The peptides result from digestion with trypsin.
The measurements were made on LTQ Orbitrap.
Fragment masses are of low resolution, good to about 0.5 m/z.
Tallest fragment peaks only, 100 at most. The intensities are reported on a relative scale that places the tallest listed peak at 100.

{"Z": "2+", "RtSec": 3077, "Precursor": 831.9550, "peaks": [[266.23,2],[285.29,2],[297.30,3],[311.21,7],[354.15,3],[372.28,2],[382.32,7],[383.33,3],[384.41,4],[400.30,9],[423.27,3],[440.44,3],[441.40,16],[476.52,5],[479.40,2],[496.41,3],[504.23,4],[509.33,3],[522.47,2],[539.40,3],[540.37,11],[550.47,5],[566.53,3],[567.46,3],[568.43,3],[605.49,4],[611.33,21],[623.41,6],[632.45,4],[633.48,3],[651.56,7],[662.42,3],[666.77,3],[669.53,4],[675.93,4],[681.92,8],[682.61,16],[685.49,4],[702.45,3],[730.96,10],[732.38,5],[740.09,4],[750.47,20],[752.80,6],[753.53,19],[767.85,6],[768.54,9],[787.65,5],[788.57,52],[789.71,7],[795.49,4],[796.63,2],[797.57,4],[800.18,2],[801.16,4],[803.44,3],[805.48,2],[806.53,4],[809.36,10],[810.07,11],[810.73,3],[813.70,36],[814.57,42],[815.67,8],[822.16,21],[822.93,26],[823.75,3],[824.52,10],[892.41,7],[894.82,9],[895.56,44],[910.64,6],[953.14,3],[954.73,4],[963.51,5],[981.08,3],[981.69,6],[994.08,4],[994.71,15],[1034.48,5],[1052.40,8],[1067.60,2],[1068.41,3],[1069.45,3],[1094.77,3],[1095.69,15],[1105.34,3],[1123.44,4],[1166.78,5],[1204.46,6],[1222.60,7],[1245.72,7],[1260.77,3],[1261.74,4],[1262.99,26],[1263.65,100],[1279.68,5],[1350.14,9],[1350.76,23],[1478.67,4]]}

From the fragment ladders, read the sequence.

Precursor record: m/z 831.9550 | charge 2+ | neutral mass 1661.895 Da.

The y series goes from the C-terminus, and its starting value is water plus a proton (19.018):
y? 297.30: +278.28 = perhaps D + Y, or F + M, or M + M(+15.99) (order unknown)
y? 384.41: +87.11 = S
y? 441.40: +56.99 = G
y? 540.37: +98.97 = V
y? 611.33: +70.96 = A
y? 682.61: +71.28 = A
y? 753.53: +70.92 = A
y? 824.52: +70.99 = A
y? 895.56: +71.04 = A
y? 994.71: +99.15 = V
y? 1095.69: +100.98 = T
y? 1166.78: +71.09 = A
y? 1263.65: +96.87 = P
y? 1350.76: +87.11 = S
Last y ion to whole peptide (MH+): 312.14 = a gap consistent with R + R

b ions read from the N-terminal end; the starting point is a proton (1.007):
b? 400.30: +399.29 = residues left unassigned
b? 568.43: +168.13 = perhaps A + P (order unknown)
b? 669.53: +101.10 = T
b? 768.54: +99.01 = V
b? 910.64: +142.10 = a gap consistent with A + A
b? 981.69: +71.05 = A
b? 1279.68: +297.99 = residues left unassigned

That gives [312.14]SPATVAAAAAVGS[278.28]; these steps do not settle the rest.

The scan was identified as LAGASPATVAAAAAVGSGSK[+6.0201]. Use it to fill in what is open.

312.14 = LAGA (calculated 312.180)
278.28 = GSK[+6.0201] (calculated 278.169)
The whole peptide comes to 1661.904 Da, against 1661.895 measured.

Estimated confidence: 99%
Assignments: 285.29 -> a4, 297.30 -> y3, 372.28 -> a5, 382.32 -> b5-H2O, 384.41 -> y4, 400.30 -> b5, 423.27 -> y5-H2O, 441.40 -> y5, 479.40 -> b6-H2O, 540.37 -> y6, 550.47 -> b7-H2O, 568.43 -> b7, 611.33 -> y7, 632.45 -> y15²⁺, 669.53 -> b8, 675.93 -> y16²⁺, 682.61 -> y8, 730.96 -> y18-H2O²⁺, 750.47 -> b9-H2O, 753.53 -> y9, 768.54 -> b9, 806.53 -> y10-H2O, 822.93 -> precursor-H2O²⁺, 824.52 -> y10, 895.56 -> y11, 910.64 -> b11, 963.51 -> b12-H2O, 981.69 -> b12, 994.71 -> y12, 1095.69 -> y13, 1166.78 -> y14, 1245.72 -> y15-H2O, 1261.74 -> b16-H2O, 1263.65 -> y15, 1279.68 -> b16, 1350.76 -> y16